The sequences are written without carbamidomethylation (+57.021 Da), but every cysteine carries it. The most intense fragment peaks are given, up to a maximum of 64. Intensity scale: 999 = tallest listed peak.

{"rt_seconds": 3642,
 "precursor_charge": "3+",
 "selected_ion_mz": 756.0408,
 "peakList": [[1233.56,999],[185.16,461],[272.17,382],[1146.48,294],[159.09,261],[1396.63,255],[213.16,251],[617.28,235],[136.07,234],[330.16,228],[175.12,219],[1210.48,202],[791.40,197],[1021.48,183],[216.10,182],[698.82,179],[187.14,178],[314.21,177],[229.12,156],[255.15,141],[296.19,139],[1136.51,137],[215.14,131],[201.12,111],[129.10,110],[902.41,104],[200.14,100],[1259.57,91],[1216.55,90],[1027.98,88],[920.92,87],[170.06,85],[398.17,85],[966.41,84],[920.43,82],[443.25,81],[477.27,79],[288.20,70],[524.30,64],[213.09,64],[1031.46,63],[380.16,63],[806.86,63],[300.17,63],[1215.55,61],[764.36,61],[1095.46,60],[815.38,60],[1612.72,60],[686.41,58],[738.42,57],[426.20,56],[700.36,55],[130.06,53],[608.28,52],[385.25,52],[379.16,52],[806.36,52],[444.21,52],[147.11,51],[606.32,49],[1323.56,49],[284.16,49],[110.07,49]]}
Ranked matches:
* VLTLDLSQYPDTEGQESSKR (0.99)
Molecular formula: C96H156N26O37 | Calculated monoisotopic mass: 2265.1125 Da | Precursor error: -5.2 ppm | Protein's organism: Homo sapiens | Neutral mass: 2265.101 Da | Residues the ladder does not order: V1-L2, L4-L6, S7-Q8, G14-Q15, S17-K19
Fragment annotation: [(136.07, "imm Y"), (175.12, "y1"), (185.16, "a2"), (187.14, "internal LT-CO"), (201.12, "internal LS"), (213.09, "internal PD"), (213.16, "b2"), (215.14, "internal LT"), (216.10, "internal SQ"), (229.12, "internal LD"), (296.19, "b3-H2O"), (314.21, "b3"), (330.16, "internal TLD"), (379.16, "internal SQY"), (443.25, "internal LTLD"), (444.21, "internal DLSQ"), (477.27, "y4"), (524.30, "b5-H2O"), (606.32, "y5"), (608.28, "y11-H2O 2+"), (617.28, "y11 2+"), (698.82, "y12 2+"), (791.40, "y7"), (806.36, "y14 2+"), (806.86, "y14 2+ isotope"), (920.43, "y8"), (1021.48, "y9"), (1136.51, "y10"), (1215.55, "y11-H2O"), (1216.55, "y11-NH3"), (1233.56, "y11"), (1396.63, "y12")]

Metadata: The sample comes from Homo sapiens. Enzymatic digestion was performed using trypsin. Peptide fragmentation: HCD.